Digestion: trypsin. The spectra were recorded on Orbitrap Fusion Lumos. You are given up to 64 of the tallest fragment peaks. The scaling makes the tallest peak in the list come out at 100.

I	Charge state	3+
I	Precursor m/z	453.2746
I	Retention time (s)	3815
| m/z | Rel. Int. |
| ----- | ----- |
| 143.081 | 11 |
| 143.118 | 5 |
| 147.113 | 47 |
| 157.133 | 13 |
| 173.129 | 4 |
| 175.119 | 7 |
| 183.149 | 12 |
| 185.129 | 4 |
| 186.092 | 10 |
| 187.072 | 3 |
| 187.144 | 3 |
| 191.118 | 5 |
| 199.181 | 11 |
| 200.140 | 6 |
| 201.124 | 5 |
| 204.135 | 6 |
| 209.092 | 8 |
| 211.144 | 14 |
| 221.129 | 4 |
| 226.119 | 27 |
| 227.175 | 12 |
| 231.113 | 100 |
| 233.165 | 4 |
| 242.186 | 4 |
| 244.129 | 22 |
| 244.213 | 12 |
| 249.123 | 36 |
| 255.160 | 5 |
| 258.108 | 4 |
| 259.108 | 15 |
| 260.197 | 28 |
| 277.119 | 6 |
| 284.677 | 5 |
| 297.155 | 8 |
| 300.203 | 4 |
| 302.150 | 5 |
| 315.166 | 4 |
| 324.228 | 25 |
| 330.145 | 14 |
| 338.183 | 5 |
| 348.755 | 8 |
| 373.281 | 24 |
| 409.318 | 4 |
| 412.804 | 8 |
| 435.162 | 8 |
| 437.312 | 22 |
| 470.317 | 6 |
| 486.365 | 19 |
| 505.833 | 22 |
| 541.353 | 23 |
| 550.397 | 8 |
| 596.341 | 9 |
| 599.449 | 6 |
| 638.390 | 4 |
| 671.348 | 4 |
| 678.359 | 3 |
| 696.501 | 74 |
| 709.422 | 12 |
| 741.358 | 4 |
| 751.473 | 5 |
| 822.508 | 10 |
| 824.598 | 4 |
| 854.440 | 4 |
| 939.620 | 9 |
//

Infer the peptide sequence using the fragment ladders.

The precursor appears at m/z 453.2746 with charge 3+; its neutral mass is 1356.802 Da.

We read the y series from the C-terminus, starting from water plus a proton (19.018):
y1 147.113: +128.095 = K
y2 260.197: +113.084 = L/I
y3 373.281: +113.084 = L/I
y4 486.365: +113.084 = L/I
y5 599.449: +113.084 = L/I
y6 696.501: +97.052 = P
y7 824.598: +128.097 = K
y8 939.620: +115.022 = D
Remainder from the last y ion to MH+: 418.19 = a stretch that the mass alone does not identify

These singly charged ions give only part of the sequence: [gap 418.19]DKPLLLLK. L stands for leucine or isoleucine, which have the same mass.

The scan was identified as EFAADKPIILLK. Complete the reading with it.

The gap of 418.19 is EFAA, calculated 418.185.
Total: 1356.802 Da calculated, 1356.802 Da from the precursor.

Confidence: 99%
Labelled peaks: internal-AA = 143.081, y1 = 147.113, internal-PI-CO = 183.149, internal-AD = 187.072, y3++ = 187.144, internal-II-CO = 199.181, internal-PI = 211.144, internal-II = 227.175, y2-H2O = 242.186, internal-DK = 244.129, a2 = 249.123, internal-AAD = 258.108, b2-H2O = 259.108, y2 = 260.197, b2 = 277.119, internal-ADK = 315.166, internal-PII = 324.228, b3-H2O = 330.145, y6++ = 348.755, y3 = 373.281, y7++ = 412.804, internal-PIIL = 437.312, y8++ = 470.317, y4 = 486.365, y9++ = 505.833, y10++ = 541.353, internal-PIILL = 550.397, y5 = 599.449, y6 = 696.501, b7-H2O = 741.358, y7 = 824.598, b8-H2O = 854.440, y8 = 939.620